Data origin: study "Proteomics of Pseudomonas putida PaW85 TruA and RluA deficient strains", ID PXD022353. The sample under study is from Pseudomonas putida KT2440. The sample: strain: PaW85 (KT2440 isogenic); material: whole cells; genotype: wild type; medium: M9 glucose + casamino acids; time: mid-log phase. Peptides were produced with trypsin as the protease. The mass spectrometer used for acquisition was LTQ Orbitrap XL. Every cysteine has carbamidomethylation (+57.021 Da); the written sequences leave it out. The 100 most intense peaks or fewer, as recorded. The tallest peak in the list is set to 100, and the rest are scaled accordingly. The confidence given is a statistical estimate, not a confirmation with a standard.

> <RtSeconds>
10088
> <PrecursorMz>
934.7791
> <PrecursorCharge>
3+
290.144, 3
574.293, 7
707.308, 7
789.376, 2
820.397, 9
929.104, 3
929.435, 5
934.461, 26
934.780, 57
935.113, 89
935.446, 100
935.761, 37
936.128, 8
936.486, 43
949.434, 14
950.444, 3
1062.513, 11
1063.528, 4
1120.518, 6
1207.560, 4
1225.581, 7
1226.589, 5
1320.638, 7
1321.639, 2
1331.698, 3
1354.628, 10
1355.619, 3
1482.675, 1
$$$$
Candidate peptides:
  FESTRQEELSLQEYLELCKEDR - 90%
Formula: C119H188N32O44S; Calculated mass: 2801.3178 Da; Intensity explained: 72%; Cleavages seen: 10 of 21; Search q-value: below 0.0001; Protein: Protein kinase (yeaG, Q88QU0); Location: 11-32
Matched peaks: y2 = 290.144 | y5 = 707.308 | y6 = 820.397 | y7 = 949.434 | y8 = 1062.513 | y9 = 1225.581 | y10 = 1354.628 | y11 = 1482.675 | b9 = 1120.518 | b10 = 1207.560 | b11 = 1320.638 | b13++ = 789.376 | p-NH3+++ = 929.104 | p+++ = 934.780 | p-NH3+++ isotope = 929.435 | p+++ isotope = 935.113 | p+++ 2nd isotope = 935.446 | y7 isotope = 950.444 | y9 isotope = 1226.589 | b11 isotope = 1321.639